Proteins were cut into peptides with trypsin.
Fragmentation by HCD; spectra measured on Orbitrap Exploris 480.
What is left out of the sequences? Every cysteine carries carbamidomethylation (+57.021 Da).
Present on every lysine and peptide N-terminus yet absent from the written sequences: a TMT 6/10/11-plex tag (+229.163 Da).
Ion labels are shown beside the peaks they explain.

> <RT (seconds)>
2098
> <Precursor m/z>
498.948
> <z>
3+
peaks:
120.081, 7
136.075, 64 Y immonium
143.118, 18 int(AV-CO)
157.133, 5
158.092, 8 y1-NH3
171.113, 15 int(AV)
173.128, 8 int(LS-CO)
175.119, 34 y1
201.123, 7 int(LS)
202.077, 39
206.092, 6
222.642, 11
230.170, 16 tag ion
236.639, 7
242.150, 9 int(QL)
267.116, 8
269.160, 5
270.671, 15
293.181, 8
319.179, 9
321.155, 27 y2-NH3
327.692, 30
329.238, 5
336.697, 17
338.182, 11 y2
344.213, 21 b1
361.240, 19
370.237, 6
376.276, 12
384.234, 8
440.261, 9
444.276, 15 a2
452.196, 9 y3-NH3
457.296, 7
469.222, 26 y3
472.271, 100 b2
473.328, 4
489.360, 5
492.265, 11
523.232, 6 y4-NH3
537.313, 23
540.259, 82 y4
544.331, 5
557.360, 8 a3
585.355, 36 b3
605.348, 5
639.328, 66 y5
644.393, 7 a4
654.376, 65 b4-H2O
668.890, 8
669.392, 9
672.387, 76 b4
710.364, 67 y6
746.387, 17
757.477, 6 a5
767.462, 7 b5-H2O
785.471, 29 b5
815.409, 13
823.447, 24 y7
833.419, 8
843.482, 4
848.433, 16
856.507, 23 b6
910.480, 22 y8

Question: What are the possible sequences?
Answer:
1. NQLSLAVAMYR - 99%